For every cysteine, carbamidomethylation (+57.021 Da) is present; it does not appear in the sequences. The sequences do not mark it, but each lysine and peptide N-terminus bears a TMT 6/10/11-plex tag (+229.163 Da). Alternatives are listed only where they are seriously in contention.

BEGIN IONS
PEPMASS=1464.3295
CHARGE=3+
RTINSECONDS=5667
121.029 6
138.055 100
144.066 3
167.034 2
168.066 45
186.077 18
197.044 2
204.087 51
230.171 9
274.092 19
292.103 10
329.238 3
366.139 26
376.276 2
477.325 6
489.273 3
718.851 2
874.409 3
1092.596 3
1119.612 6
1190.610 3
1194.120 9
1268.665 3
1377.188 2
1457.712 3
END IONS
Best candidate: VCPQCPLLAPLN(HexNAc4Hex5NeuAc2)DTK selected as M+2
Match confidence: probable
Matched intensity: 90%
Bond coverage: 6 of 14
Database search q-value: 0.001
Measured neutral mass: 4389.967 Da (M+2 peak)
Assigned peaks: y1 = 376.276; y2 = 477.325; b1 = 329.238; b2 = 489.273; b5 = 874.409; b9 = 1268.665; oxonium HexNAc fragment = 138.055; oxonium HexNAc fragment = 144.066; oxonium HexNAc-2H2O = 168.066; oxonium HexNAc-H2O = 186.077; oxonium HexNAc = 204.087; oxonium NeuAc-H2O = 274.092; oxonium NeuAc = 292.103; oxonium HexHexNAc = 366.139; Y0^2 = 1092.596; Y4^2 = 1457.712; intact tag = 230.171

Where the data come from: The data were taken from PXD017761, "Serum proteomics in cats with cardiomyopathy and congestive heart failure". The sample is from Felis catus. Recorded for this sample: material: serum. Enzyme used for proteolysis: trypsin. For these measurements the instrument was Q Exactive.